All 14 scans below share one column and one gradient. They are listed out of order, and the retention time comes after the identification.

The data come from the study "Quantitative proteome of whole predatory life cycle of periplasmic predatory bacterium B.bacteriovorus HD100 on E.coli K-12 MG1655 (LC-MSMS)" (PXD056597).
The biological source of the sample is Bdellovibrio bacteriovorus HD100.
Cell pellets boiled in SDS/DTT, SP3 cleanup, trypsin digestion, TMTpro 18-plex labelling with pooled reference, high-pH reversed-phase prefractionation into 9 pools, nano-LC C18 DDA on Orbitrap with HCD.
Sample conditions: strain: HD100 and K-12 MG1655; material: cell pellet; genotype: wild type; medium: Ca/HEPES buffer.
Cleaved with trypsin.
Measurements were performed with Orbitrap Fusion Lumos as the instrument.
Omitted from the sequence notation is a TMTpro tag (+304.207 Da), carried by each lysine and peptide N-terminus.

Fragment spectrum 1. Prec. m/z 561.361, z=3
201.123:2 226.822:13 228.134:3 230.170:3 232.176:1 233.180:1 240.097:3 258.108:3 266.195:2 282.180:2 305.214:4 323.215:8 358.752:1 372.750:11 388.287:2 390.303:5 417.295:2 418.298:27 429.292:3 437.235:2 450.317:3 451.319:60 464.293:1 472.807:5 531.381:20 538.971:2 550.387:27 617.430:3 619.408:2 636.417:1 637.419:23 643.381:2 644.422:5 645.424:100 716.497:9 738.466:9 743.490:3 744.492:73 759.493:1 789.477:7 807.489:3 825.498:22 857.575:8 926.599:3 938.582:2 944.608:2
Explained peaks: int IS = 201.12, int IN = 228.13, intact tag = 305.21, a1 = 390.30, b1 = 418.30, y1 = 451.32, b2 = 531.38, y2 = 550.39, a3 = 617.43, y3-H2O = 619.41, y3 = 637.42, b3 = 645.42, a4 = 716.50, y4 = 738.47, b4 = 744.49, y5-H2O = 807.49, y5 = 825.50, b5 = 857.58, b6-H2O = 926.60, y6 = 938.58, b6 = 944.61
Call: IINVISTSVK - strong, 95%
Elution time: 82.9 minutes

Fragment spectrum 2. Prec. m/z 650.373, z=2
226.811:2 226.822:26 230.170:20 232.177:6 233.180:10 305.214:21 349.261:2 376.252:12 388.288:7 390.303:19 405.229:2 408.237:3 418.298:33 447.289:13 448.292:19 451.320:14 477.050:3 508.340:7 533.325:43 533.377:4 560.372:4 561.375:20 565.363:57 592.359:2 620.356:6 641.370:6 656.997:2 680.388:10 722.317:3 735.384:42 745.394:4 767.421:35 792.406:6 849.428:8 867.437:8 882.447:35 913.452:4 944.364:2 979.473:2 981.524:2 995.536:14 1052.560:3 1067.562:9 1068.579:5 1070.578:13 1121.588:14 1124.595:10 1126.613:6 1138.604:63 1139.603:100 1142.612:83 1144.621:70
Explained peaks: intact tag = 305.21, a1 = 390.30, b1 = 418.30, y1 = 451.32, y2 = 508.34, b2 = 533.33, y3 = 565.36, a3 = 592.36, b3 = 620.36, prec-H2O++ = 641.37, y4 = 680.39, b4 = 735.38, y5 = 767.42, b5 = 792.41, b6 = 849.43, y6 = 882.45
Call: IDSDGGK - very strong, 99%
Elution time: 41.8 minutes

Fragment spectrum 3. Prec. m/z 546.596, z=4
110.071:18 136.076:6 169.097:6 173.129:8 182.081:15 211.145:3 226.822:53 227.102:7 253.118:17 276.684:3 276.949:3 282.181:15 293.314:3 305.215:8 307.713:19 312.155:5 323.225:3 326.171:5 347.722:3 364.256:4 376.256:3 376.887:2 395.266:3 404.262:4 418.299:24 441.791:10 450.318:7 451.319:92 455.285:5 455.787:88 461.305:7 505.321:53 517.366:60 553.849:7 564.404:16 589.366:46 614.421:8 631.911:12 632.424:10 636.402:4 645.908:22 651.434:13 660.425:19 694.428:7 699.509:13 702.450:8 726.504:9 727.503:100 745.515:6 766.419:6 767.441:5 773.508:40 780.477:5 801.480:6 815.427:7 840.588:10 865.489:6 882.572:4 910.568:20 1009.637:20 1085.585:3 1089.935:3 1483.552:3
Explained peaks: immonium H = 110.07, int PA = 169.10, int PAI = 282.18, intact tag = 305.22, int PAIL = 395.27, b1 = 418.30, y1 = 451.32, b5++ = 455.79, b6++ = 505.32, b7++ = 553.85, y2 = 564.40, b8++ = 589.37, a3 = 632.42, b9++ = 645.91, y3 = 651.43, b3 = 660.43, b10++ = 702.45, a4 = 745.52, b4 = 773.51, y4 = 780.48, b12-H2O++ = 801.48, a5 = 882.57, b5 = 910.57, b6 = 1009.64
Call: IIEIHVPAILESLK - very strong, 99%
Elution time: 90.7 minutes

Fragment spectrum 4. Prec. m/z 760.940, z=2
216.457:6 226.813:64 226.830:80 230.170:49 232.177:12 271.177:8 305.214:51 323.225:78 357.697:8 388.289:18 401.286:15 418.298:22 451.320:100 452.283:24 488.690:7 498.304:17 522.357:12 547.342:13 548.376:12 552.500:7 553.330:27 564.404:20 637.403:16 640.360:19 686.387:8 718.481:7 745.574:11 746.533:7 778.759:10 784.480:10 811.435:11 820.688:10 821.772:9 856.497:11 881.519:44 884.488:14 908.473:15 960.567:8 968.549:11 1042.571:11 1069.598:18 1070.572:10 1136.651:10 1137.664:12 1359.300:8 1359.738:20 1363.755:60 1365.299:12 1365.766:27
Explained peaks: intact tag = 305.21, y1 = 451.32, b1 = 452.28, b2 = 553.33, y2 = 637.40, b3 = 640.36, y3 = 784.48, y4 = 881.52, b5 = 884.49, y5 = 968.55, a6 = 1042.57, y6 = 1069.60, b6 = 1070.57
Call: FTSPFWK - very strong, 99%
Elution time: 83.5 minutes

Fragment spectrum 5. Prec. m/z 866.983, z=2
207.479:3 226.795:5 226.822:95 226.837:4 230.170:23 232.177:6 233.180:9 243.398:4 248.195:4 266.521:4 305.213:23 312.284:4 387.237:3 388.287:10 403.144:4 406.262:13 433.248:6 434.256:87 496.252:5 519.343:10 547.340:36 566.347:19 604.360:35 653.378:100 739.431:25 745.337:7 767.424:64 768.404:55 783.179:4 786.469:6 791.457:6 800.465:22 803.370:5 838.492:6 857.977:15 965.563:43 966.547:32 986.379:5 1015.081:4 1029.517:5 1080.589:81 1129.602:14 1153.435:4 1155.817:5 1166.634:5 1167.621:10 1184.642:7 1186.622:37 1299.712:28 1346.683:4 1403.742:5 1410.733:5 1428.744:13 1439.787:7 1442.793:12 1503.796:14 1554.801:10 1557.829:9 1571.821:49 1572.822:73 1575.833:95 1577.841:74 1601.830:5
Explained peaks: intact tag = 305.21, a1 = 406.26, b1 = 434.26, a2 = 519.34, b2 = 547.34, y2 = 566.35, b3 = 604.36, y3 = 653.38, a4 = 739.43, b4 = 767.42, y4 = 768.40, b9-H2O++ = 791.46, b9++ = 800.47, prec-H2O++ = 857.98, b6 = 965.56, y6 = 966.55, b7 = 1080.59, y7 = 1129.60, b8 = 1167.62, y8 = 1186.62, y9 = 1299.71
Call: ELGYVVDSKD - very strong, 99%
Elution time: 64.3 minutes

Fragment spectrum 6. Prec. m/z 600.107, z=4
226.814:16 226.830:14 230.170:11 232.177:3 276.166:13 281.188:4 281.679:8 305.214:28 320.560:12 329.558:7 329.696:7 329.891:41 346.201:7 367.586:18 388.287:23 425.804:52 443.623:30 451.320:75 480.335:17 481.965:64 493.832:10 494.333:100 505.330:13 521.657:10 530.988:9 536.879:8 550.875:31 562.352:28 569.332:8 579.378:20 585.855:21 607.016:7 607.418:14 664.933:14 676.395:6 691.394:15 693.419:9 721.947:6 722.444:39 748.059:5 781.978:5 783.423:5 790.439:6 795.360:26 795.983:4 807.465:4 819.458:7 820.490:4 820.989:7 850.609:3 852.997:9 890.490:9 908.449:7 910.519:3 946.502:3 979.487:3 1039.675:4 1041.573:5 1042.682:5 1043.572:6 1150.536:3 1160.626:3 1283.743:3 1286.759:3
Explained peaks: y2-NH3++ = 281.68, intact tag = 305.21, b3+++ = 329.89, b4+++ = 367.59, b2++ = 425.80, b6+++ = 443.62, y1 = 451.32, b7+++ = 481.97, b3++ = 494.33, b8+++ = 530.99, b4++ = 550.88, y2-NH3 = 562.35, y2 = 579.38, b10+++ = 607.02, b5++ = 607.42, b6++ = 664.93, y3-NH3 = 676.40, y3 = 693.42, b7++ = 722.44, y4-NH3 = 790.44, b8++ = 795.98, y4 = 807.47, b9++ = 853.00
Call: LKHLLDDFNNQK - very strong, 99%
Likely interfering peptide: SLGEQALGAFEDTR, charge 3, m/z 599.98; its peaks: y2 = 276.17, b2 = 505.33, b4 = 691.39, y7 = 795.36, b5 = 819.46, b6 = 890.49, y8 = 908.45, y9 = 979.49
Elution time: 73.5 minutes

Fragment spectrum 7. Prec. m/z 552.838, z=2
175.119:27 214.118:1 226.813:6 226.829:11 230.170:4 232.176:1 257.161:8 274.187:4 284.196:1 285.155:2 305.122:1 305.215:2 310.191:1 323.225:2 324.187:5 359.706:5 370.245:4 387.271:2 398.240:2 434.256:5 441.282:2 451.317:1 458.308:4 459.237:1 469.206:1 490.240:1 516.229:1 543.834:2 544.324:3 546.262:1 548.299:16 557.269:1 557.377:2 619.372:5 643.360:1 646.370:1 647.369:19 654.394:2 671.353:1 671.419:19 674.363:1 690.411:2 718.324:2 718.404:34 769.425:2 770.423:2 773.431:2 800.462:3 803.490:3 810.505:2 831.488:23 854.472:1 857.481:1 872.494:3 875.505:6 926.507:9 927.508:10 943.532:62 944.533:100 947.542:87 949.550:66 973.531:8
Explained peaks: y1 = 175.12, y2-NH3 = 257.16, y2 = 274.19, int VAL = 284.20, int NVA = 285.16, intact tag = 305.22, y3-NH3 = 370.25, y3 = 387.27, int NVAL = 398.24, b1 = 434.26, y4-NH3 = 441.28, y4 = 458.31, prec-H2O++ = 543.83, prec-NH3++ = 544.32, b2 = 548.30, y5 = 557.38, a3 = 619.37, b3 = 647.37, y6-NH3 = 654.39, y6 = 671.42, a4 = 690.41, b4 = 718.40, a5 = 803.49, b5 = 831.49
Call: ENVALVR - very strong, 99%
Elution time: 46.9 minutes

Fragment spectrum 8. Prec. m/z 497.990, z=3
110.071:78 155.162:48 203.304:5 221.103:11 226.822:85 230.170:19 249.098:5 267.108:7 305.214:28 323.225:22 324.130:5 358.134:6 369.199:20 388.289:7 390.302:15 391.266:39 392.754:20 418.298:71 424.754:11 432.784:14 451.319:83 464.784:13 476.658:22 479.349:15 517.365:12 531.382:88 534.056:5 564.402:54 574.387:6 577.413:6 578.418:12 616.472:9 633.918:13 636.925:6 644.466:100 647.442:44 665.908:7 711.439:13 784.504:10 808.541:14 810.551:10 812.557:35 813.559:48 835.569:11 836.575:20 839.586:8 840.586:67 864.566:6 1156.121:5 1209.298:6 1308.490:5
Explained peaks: immonium H = 110.07, intact tag = 305.21, a1 = 390.30, b4++ = 391.27, y4-CH4SO++ = 392.75, b1 = 418.30, y4++ = 424.75, y1 = 451.32, b5++ = 464.78, prec-CH4SO+++ = 476.66, b2 = 531.38, y2 = 564.40, a3 = 616.47, b3 = 644.47, y3-CH4SO = 647.44, y3 = 711.44, y4-CH4SO = 784.50, b5-CH4SO = 864.57
Call: LIIHM(ox)IK - very strong, 99%
Elution time: 63.2 minutes

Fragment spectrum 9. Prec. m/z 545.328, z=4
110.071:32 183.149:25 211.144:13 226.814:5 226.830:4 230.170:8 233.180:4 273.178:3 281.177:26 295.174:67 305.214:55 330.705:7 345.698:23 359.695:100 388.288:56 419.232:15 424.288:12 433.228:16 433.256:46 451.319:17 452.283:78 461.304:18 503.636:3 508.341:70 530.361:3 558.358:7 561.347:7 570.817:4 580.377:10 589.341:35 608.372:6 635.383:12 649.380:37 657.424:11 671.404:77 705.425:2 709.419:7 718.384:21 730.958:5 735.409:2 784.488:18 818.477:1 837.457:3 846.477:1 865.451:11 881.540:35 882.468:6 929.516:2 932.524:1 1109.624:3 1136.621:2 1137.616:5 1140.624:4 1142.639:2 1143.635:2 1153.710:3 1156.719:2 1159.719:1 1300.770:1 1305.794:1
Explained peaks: immonium H = 110.07, int PL-CO = 183.15, int PL = 211.14, b2++ = 295.17, intact tag = 305.21, b3++ = 359.70, a1 = 424.29, b4++ = 433.23, b5+++ = 433.26, y1 = 451.32, b1 = 452.28, y2 = 508.34, int KP = 530.36, a2 = 561.35, int FK = 580.38, b2 = 589.34, b5++ = 649.38, y6++ = 657.42, y3 = 671.40, int EFK = 709.42, b3 = 718.38, y7++ = 730.96, y4 = 784.49, a4 = 837.46, int HEFK = 846.48, b4 = 865.45, y5 = 881.54
Call: FHEFKPLYGK - very strong, 99%
Elution time: 65.0 minutes

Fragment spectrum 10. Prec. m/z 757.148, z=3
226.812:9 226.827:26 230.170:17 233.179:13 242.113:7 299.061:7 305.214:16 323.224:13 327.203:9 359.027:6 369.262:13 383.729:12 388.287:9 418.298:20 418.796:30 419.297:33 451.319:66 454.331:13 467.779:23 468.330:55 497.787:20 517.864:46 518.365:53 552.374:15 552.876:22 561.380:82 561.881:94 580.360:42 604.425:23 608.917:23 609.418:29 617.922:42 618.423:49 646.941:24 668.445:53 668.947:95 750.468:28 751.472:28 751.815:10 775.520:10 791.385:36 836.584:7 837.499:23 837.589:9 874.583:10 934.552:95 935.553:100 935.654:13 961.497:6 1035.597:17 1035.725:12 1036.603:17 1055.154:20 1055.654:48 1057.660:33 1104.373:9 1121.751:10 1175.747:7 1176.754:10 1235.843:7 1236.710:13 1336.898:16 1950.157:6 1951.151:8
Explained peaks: int PSG = 242.11, intact tag = 305.21, b1++ = 369.26, b2++ = 418.80, y1 = 451.32, y6++ = 467.78, b3++ = 468.33, b4++ = 517.86, b4++ isotope = 518.37, b5-H2O++ = 552.37, b5++ = 561.38, b5++ isotope = 561.88, y2 = 580.36, b6-H2O++ = 608.92, b6-H2O++ isotope = 609.42, b6++ = 617.92, b6++ isotope = 618.42, b7++ = 668.45, y4 = 750.47, prec-NH3+++ = 751.47, b2 = 836.58, y5 = 837.50, y6 = 934.55, y6 isotope = 935.55, b3 = 935.65, y7 = 1035.60, y7 isotope = 1036.60, b5 = 1121.75
Call: KVVVSLTPSGLEK - very strong, 99%
Elution time: 71.3 minutes

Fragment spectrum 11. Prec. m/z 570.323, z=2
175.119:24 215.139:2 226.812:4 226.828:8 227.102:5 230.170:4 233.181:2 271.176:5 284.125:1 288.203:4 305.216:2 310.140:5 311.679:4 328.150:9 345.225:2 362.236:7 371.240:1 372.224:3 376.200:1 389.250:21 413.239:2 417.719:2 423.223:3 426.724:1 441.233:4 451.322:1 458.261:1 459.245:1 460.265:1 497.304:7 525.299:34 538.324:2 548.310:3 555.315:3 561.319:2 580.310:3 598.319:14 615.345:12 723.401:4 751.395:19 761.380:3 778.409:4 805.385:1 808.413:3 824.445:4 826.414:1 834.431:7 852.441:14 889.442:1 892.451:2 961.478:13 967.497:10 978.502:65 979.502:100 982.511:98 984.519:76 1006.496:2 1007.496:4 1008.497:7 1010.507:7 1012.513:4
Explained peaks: y1 = 175.12, y2-NH3 = 271.18, y2 = 288.20, intact tag = 305.22, int PET-H2O = 310.14, int PET = 328.15, b1 = 362.24, y3-H2O = 371.24, y3-NH3 = 372.22, y3 = 389.25, int PETL = 441.23, a2 = 497.30, b2 = 525.30, prec-H2O++ = 561.32, y5-NH3 = 598.32, y5 = 615.35, a4 = 723.40, b4 = 751.40, y6-NH3 = 761.38, y6 = 778.41, a5 = 824.45, b5-H2O = 834.43, b5 = 852.44
Call: GYPETLR - very strong, 98%
Elution time: 44.9 minutes

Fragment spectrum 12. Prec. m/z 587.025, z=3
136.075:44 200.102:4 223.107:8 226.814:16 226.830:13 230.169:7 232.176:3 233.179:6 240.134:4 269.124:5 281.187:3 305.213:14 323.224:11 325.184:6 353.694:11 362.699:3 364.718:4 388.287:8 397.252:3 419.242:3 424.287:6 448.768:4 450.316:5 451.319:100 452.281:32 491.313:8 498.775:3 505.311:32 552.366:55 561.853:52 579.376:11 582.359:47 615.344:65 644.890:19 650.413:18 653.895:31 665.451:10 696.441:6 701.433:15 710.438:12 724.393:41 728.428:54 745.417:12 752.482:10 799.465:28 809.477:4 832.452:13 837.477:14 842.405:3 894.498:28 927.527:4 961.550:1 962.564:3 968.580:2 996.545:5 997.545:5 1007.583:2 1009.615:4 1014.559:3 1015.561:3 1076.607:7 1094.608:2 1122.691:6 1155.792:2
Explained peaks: intact tag = 305.21, a1 = 424.29, y1 = 451.32, b1 = 452.28, y2 = 552.37, y3 = 665.45, b5 = 724.39, y4 = 752.48, a6 = 809.48, b6 = 837.48, b7 = 894.50, b8 = 1007.58, b9-H2O = 1076.61, b9 = 1094.61
Call: FGGTGLGLSITK - very strong, 99%
Elution time: 79.8 minutes

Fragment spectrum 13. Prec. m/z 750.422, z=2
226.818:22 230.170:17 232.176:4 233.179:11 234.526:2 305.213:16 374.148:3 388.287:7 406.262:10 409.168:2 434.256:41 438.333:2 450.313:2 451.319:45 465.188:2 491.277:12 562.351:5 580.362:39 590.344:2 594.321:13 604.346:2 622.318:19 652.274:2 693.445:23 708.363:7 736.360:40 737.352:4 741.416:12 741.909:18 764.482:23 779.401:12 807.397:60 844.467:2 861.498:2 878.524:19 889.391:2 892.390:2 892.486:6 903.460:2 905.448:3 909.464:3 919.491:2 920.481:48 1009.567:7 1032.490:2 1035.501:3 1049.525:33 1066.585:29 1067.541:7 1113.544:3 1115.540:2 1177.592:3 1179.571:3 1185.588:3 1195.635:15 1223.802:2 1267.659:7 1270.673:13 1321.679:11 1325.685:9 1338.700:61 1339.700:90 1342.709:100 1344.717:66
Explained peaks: intact tag = 305.21, int GMNA = 374.15, a1 = 406.26, b1 = 434.26, y1 = 451.32, b2 = 491.28, y2-H2O = 562.35, y2 = 580.36, a3 = 594.32, b3 = 622.32, y3 = 693.45, a4 = 708.36, b4 = 736.36, prec-H2O++ = 741.42, prec-NH3++ = 741.91, y4 = 764.48, a5 = 779.40, b5 = 807.40, y5-NH3 = 861.50, y5 = 878.52, a6 = 892.49, b6-NH3 = 903.46, b6 = 920.48, y6 = 1009.57, b7-NH3 = 1032.49, b7 = 1049.53, y7 = 1066.59
Call: EGMNAIEK - very strong, 99%
Elution time: 52.8 minutes

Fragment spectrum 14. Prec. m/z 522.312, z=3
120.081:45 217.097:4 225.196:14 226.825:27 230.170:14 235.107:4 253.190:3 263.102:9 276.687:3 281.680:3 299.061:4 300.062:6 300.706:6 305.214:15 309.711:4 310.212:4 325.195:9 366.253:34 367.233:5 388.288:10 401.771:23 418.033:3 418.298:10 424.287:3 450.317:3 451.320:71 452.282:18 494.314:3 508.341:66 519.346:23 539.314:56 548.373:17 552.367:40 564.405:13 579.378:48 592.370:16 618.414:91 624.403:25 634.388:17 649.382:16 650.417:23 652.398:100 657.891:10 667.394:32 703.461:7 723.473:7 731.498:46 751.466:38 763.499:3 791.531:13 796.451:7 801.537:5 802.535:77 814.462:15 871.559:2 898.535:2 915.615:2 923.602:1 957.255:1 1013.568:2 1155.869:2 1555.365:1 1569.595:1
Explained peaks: immonium F = 120.08, int FD-CO = 235.11, int FD = 263.10, y2++ = 276.69, intact tag = 305.21, y3-H2O++ = 325.20, a1 = 424.29, y1 = 451.32, b1 = 452.28, b2 = 539.31, y2 = 552.37, a3 = 624.40, b3-H2O = 634.39, y3-H2O = 649.38, b3 = 652.40, y3 = 667.39, a4 = 723.47, b4 = 751.47, y4-H2O = 796.45, y4 = 814.46, b5 = 898.54, b6 = 1013.57
Call: FSLVFDTK - very strong, 99%
Likely interfering peptide: LTVIALAAGK, charge 3, m/z 522.35; its peaks: y2 = 508.34, b2 = 519.35, y3 = 579.38, b3 = 618.41, y4 = 650.42, b4 = 731.50, y5 = 763.50, b5 = 802.54, b6 = 915.62
Elution time: 84.7 minutes